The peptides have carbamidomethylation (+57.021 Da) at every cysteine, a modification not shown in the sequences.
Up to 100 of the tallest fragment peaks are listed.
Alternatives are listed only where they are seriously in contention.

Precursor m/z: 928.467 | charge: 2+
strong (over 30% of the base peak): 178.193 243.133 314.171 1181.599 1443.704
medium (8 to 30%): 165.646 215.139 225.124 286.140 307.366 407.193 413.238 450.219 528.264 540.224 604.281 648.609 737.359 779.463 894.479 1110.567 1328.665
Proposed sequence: (+27.99)-TIAVDFASEDIYDKIK (0.75); alternatively T(+27.99)IAVDFASEDIYDKIK (0.10)
The peaks do not settle the modification site.
Protein match: Very-long-chain 3-oxoacyl-CoA reductase (HSD17B12, Q53GQ0); Location: 104-119; Species: Homo sapiens; Observed mass: 1854.919 Da
Assignments for the leading candidate: 779.463 y6 | 1110.567 y9 | 1181.599 y10 | 1328.665 y11 | 1443.704 y12 | 243.133 b2 | 314.171 b3 | 413.238 b4 | 528.264 b5 | 225.124 b2-H2O | 215.139 a2 | 286.140 int. AVD | 407.193 int. YDK

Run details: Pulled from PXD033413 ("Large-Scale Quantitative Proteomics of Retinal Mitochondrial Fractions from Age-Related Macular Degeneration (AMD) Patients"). The sample material stems from Homo sapiens. Conditions of this sample: material: retinal pigment epithelium, organelle-enriched fraction; clinical group: early AMD (Minnesota Grading System stage 2). Enzymatic digestion was performed using trypsin. Acquisition was done on Orbitrap Fusion Lumos.